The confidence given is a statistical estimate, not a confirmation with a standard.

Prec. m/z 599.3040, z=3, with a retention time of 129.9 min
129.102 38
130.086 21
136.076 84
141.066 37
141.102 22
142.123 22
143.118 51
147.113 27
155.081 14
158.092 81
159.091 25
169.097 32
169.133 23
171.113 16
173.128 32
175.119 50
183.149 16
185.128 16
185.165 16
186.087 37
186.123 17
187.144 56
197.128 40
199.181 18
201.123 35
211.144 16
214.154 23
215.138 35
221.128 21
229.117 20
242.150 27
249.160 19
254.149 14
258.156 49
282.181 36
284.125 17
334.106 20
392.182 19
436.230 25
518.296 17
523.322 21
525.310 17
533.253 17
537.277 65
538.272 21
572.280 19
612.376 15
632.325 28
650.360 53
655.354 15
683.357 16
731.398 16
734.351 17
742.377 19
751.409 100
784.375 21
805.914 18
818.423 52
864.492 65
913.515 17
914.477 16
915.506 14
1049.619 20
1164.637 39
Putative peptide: NASDMIDK[Carbamidomethyl]LTLTFNR
Certainty: good
Theoretical neutral mass: 1794.8934 Da; Error: -1.8 ppm; Cleavages seen: 9 of 14; Protein match: ATP synthase F(1) complex subunit gamma, mitochondrial (Atp5f1c, Q91VR2); Neutral mass: 1794.890 Da; Residues whose order the peaks leave open: N1-A2, S3-I6, F13-N14
Annotated peaks: a2 (158.092), y1 (175.119), b2 (186.087), internal-SDM (334.106), y3 (436.230), y8^2 (525.310), y4 (537.277), y5 (650.360), y6 (751.409), y13^2 (805.914), y7 (864.492), y8 (1049.619), y9 (1164.637)

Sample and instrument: The sample analysed here came from Mus musculus. The sample: genotype: wild type. Proteins were digested with trypsin. The peptide ions were fragmented by HCD; the mass spectrometer was Q Exactive Plus.